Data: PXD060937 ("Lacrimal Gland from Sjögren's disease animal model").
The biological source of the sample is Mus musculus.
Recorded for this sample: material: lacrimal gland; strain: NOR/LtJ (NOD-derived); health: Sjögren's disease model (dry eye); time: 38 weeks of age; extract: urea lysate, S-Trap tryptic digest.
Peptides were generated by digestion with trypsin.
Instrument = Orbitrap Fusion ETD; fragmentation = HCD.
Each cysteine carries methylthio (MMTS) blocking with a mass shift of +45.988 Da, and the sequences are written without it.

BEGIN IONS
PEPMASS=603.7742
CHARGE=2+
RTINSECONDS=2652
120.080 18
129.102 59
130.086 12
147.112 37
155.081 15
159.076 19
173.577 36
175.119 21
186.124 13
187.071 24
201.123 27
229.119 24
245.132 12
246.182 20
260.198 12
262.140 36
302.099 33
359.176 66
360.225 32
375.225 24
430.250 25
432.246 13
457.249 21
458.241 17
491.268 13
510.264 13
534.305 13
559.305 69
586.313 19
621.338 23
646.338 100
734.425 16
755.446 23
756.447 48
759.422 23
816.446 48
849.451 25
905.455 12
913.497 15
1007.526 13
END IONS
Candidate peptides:
1. CSGPGLSPGMVR, very high
Modifications: only the fixed ones
Error: -1.4 ppm
Matched intensity: 27%
Protein's organism: Mus musculus
Order not fixed by the main ion series: C1-G3, P8-V11
Matched peaks:
175.119: y1
559.305: y5
646.338: y6
759.422: y7
816.446: y8
913.497: y9
457.249: y9²⁺